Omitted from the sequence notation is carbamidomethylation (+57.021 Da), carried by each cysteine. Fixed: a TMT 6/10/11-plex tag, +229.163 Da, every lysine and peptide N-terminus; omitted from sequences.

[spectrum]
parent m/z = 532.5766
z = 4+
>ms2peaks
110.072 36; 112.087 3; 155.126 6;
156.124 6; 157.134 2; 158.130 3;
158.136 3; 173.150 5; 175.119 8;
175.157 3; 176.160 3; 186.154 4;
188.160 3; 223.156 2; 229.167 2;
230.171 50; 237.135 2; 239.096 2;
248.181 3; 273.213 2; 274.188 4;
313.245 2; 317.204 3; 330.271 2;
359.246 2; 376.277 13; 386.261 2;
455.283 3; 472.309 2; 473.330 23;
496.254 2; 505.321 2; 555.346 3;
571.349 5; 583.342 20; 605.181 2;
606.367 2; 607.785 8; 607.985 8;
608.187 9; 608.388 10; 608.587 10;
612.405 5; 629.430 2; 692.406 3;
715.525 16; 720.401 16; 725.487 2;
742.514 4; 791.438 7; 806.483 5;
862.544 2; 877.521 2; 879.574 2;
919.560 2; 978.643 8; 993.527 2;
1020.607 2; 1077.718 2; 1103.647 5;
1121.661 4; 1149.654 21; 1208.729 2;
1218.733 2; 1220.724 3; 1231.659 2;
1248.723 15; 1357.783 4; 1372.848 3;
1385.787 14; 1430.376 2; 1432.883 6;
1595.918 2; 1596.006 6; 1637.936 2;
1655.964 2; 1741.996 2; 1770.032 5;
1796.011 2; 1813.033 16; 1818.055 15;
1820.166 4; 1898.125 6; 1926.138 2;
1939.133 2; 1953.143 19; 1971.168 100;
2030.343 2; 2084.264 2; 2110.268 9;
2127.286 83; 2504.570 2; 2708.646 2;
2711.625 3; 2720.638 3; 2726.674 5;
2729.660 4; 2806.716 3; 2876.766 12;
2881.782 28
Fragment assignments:
| m/z | ion |
|---|---|
| 376.277 | y1 |
| 473.330 | y2 |
| 629.430 | y3 |
| 742.514 | y4 |
| 879.574 | y5 |
| 978.643 | y6 |
| 1208.729 | y8 |
| 317.204 | b1 |
| 919.560 | b5 |
| 1020.607 | b6 |
| 1149.654 | b7 |
| 1248.723 | b8 |
| 1385.787 | b9 |
| 359.246 | y1-17 |
| 612.405 | y3-17 |
| 725.487 | y4-17 |
| 862.544 | y5-17 |
| 1637.936 | b11-17 |
| 1121.661 | a7 |
| 1220.724 | a8 |
| 1357.783 | a9 |
| 2127.286 | precursor |
| 110.072 | imm H |
| 112.087 | imm R-17 |
| 230.171 | tag ion |
Call: SASSKTEVHIRPK
Posterior probability: 0.99
Chemical formula: C85[13C]12H166N23[15N]3O26; Calculated monoisotopic mass: 2126.2780 Da; Precursor mass error: -0.3 ppm; Matched intensity: 39%; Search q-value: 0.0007; Protein's organism: Homo sapiens

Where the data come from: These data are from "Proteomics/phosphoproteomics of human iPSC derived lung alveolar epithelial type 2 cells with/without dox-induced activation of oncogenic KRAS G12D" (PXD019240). Species: Homo sapiens. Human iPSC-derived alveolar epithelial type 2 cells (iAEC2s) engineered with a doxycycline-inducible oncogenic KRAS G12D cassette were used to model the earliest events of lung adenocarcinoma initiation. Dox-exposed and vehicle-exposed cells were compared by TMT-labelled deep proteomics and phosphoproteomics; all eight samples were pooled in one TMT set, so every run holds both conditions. Recorded for this sample: strain: iPSC line with NKX2-1 GFP and SFTPC tdTomato reporters; material: iPSC-derived alveolar epithelial type 2 cells; genotype: doxycycline-inducible KRAS G12D in AAVS1; extract: whole proteome; tmt mix: doxycycline vs vehicle. Cleaved with trypsin. The mass spectrometer used for acquisition was Q Exactive HF-X. Peaks come from MaxQuant's processed lists, in which most multiply charged fragments are given as 1+.